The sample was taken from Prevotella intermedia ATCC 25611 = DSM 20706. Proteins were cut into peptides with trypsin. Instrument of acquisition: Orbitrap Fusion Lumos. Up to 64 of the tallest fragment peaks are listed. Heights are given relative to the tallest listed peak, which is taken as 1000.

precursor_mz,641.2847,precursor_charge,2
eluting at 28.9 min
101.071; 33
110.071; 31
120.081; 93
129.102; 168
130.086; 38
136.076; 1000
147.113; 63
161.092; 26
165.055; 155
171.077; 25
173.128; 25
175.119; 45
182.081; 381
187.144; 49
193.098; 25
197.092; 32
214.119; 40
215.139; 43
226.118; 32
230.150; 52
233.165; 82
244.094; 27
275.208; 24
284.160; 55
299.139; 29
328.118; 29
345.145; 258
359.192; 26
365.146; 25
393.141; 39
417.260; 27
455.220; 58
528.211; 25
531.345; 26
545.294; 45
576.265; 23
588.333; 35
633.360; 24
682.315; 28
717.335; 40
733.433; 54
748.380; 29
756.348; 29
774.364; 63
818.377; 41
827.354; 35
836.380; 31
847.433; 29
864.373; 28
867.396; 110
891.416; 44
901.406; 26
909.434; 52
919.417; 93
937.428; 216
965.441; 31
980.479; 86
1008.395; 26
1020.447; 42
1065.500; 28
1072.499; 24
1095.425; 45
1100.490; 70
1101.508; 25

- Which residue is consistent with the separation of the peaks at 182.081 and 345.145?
  The difference is 163.064, which corresponds to tyrosine (Y), residue mass 163.063.

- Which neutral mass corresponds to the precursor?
  1280.555 Da [(m/z − 1.00728) × 2].

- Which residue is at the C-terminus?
  The residue is tyrosine (Y).

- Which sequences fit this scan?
  TKESVGDGYYY
Conf.: firm
Alternatives: n/a

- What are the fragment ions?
  y(1) 182.081
y(2) 345.145
b(2) 230.150
b(3) 359.192
b(5) 545.294
b(7) 717.335
b(8) 774.364
b(9) 937.428
b(10) 1100.490
b(8)-18 756.348
b(9)-18 919.417
a(9) 909.434
a(10) 1072.499
int. GDGY 393.141
immonium Y 136.076

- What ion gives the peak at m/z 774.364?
  At m/z 774.364: b(8), corresponding to the first 8 residues (TKESVGDG), charge 1+.

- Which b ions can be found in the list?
  b2, b3, b5, b7, b8, b9 and b10.